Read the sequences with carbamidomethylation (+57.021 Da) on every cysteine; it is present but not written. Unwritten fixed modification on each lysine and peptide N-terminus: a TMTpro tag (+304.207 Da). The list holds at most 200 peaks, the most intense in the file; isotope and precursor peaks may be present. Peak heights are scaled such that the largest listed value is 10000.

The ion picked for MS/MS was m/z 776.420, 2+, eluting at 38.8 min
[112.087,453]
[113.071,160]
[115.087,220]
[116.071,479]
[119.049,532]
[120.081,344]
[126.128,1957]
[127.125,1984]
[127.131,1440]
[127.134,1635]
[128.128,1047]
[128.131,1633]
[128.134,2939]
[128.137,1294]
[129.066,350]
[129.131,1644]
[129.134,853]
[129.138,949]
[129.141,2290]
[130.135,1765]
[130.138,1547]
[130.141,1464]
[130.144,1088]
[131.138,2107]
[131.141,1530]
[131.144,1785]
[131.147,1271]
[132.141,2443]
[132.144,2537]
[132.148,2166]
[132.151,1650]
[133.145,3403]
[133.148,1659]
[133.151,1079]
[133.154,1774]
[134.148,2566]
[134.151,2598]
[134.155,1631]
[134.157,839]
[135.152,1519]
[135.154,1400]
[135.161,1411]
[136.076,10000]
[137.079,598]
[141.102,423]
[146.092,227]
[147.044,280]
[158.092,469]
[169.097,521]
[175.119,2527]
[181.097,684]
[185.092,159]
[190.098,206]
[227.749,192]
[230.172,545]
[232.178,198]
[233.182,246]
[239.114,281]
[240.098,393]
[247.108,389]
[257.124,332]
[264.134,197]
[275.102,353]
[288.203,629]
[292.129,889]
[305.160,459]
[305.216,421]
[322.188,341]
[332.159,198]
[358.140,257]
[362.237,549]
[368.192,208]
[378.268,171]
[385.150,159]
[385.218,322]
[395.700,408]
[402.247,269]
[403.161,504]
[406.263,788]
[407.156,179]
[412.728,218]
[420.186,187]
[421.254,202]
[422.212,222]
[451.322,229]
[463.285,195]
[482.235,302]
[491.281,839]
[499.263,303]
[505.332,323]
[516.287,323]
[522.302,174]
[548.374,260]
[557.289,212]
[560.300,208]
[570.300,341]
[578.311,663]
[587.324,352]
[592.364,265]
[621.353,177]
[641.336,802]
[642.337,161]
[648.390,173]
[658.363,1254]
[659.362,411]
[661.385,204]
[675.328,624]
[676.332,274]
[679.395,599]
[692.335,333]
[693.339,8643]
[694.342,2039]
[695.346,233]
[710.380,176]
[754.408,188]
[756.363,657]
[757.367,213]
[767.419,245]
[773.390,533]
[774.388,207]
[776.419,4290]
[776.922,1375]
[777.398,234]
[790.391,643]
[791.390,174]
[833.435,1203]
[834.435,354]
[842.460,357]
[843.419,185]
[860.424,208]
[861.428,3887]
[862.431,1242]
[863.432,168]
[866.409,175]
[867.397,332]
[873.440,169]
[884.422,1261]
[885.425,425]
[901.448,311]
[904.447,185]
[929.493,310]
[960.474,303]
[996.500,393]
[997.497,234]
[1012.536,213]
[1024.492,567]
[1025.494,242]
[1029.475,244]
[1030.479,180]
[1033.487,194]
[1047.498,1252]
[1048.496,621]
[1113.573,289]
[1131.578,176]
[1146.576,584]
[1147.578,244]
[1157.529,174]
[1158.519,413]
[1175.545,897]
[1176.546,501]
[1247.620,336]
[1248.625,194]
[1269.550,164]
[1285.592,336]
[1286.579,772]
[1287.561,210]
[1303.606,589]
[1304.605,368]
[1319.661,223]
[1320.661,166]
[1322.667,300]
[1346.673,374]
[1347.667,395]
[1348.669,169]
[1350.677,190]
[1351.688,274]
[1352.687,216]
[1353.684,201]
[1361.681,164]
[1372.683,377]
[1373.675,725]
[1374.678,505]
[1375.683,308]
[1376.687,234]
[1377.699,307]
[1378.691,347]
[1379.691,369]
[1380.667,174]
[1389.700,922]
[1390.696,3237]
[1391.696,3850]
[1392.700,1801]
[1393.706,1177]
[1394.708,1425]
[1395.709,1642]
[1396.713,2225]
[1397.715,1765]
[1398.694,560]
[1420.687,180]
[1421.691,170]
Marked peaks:
ion	m/z
immonium R-NH3	112.087
immonium F	120.081
tag reporter	126.128
tag reporter	127.125
tag reporter	127.131
tag reporter	127.134
tag reporter	128.128
tag reporter	128.131
tag reporter	128.134
tag reporter	128.137
tag reporter	129.131
tag reporter	129.134
tag reporter	129.138
tag reporter	129.141
tag reporter	130.135
tag reporter	130.138
tag reporter	130.141
tag reporter	130.144
tag reporter	131.138
tag reporter	131.141
tag reporter	131.144
tag reporter	131.147
tag reporter	132.141
tag reporter	132.144
tag reporter	132.148
tag reporter	132.151
tag reporter	133.145
tag reporter	133.148
tag reporter	133.151
tag reporter	133.154
tag reporter	134.148
tag reporter	134.151
tag reporter	134.155
tag reporter	134.157
tag reporter	135.152
tag reporter	135.154
tag reporter	135.161
immonium Y	136.076
immonium Y iso1	137.079
y1-NH3	158.092
y1	175.119
y2-NH3	305.160
cleaved tag	305.216
y2	322.188
a1	378.268
b1	406.263
y3	421.254
b2	505.332
y4	522.302
b3	592.364
b4-H2O	661.385
b4	679.395
y6	710.380
parent-H2O 2+	767.419
parent 2+	776.419
parent 2+ iso1	776.922
b5	842.460
y7	873.440
b6	929.493
y8	960.474
b7-H2O	1012.536
b8-H2O	1113.573
b8	1131.578
y10	1146.576
y10 iso1	1147.578
Plausible peptides:
  TVSSYSTTVFR (high, 90%)
Molecular formula: C63[13C]7H111N15[15N]2O22; Monoisotopic mass: 1550.8265 Da; Share of listed intensity explained: 53%; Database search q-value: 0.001; Protein match: Oxysterol-binding protein 1 (OSBP, P22059); Neutral mass: 1550.825 Da; Peptide ends: one end was not made by the enzyme

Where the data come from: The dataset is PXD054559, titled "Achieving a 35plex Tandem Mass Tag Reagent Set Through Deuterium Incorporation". Source species: Homo sapiens. Digestion enzyme: trypsin. Peptides were fragmented with HCD.